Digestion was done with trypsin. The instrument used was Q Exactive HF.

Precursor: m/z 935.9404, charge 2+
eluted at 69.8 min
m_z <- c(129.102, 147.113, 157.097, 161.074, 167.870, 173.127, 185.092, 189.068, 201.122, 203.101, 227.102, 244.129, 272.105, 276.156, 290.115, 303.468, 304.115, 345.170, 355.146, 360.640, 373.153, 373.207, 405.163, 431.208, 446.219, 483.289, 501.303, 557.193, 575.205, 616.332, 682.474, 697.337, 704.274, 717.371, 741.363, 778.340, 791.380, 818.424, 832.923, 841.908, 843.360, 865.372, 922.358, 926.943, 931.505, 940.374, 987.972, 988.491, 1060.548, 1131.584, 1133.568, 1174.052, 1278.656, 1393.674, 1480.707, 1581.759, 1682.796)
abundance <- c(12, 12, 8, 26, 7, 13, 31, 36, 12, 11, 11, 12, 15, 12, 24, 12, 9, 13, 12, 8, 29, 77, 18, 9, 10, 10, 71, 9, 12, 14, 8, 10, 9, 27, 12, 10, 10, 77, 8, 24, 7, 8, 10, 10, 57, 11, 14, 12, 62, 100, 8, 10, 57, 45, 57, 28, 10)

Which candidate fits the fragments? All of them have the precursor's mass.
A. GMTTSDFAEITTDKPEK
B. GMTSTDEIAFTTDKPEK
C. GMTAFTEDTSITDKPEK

Selected: A, GMTTSDFAEITTDKPEK. Matched b and y ions per candidate: 21 for A, 16 for B and 13 for C.

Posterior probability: 0.99
Marked peaks: 129.102 [y1-H2O], 147.113 [y1], 161.074 [a2], 185.092 [int(TT-H2O)], 189.068 [b2], 203.101 [int(TT)], 227.102 [int(PE)], 244.129 [int(DK)], 272.105 [b3-H2O], 276.156 [y2], 290.115 [b3], 304.115 [int(TSD)], 373.153 [b4-H2O], 373.207 [y3], 405.163 [int(TTSD)], 446.219 [int(TTDK)], 483.289 [y4-H2O], 501.303 [y4], 575.205 [b6-H2O], 616.332 [y5], 697.337 [y12^2], 717.371 [y6], 791.380 [y14^2], 818.424 [y7], 841.908 [y15^2], 922.358 [b9-H2O], 926.943 [precursor-H2O^2], 931.505 [y8], 940.374 [b9], 1060.548 [y9], 1131.584 [y10], 1278.656 [y11], 1393.674 [y12], 1480.707 [y13], 1581.759 [y14], 1682.796 [y15]